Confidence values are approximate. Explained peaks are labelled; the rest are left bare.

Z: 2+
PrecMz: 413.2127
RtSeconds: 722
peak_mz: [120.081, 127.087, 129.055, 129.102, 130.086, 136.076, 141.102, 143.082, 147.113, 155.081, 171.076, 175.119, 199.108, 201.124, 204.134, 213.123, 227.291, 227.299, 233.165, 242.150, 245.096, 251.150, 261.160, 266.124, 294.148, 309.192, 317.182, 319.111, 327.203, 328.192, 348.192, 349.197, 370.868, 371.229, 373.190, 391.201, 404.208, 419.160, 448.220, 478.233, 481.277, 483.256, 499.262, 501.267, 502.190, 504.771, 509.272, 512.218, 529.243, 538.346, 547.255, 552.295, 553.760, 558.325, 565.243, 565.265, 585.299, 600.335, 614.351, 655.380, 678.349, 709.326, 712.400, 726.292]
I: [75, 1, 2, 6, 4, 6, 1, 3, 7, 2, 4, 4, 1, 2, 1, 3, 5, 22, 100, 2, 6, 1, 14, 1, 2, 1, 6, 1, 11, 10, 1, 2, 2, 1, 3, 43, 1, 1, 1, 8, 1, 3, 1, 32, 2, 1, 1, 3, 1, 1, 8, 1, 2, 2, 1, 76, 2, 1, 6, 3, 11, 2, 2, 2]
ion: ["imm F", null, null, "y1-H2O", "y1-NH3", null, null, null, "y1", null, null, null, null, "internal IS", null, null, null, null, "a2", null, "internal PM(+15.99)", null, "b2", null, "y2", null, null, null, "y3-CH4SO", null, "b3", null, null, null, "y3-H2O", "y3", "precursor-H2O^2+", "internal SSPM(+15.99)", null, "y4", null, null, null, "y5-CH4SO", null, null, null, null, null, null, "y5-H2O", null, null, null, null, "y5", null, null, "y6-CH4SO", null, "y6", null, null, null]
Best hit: FISSPM(+15.99)K (99%)
Mods: oxidation on M6 | Elemental formula: C37H60N8O11S | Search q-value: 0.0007 | Protein: Cation-independent mannose-6-phosphate receptor (IGF2R, P11717) | Location: 551-557 | Organism: Homo sapiens | Observed mass: 824.411 Da | Residues the ladder does not order: none

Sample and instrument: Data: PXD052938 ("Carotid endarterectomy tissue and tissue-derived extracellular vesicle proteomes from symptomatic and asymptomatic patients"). The biological material was derived from Homo sapiens. Peptides were produced with trypsin as the protease. Fragment spectra were generated by HCD and measured on Orbitrap Exploris 480.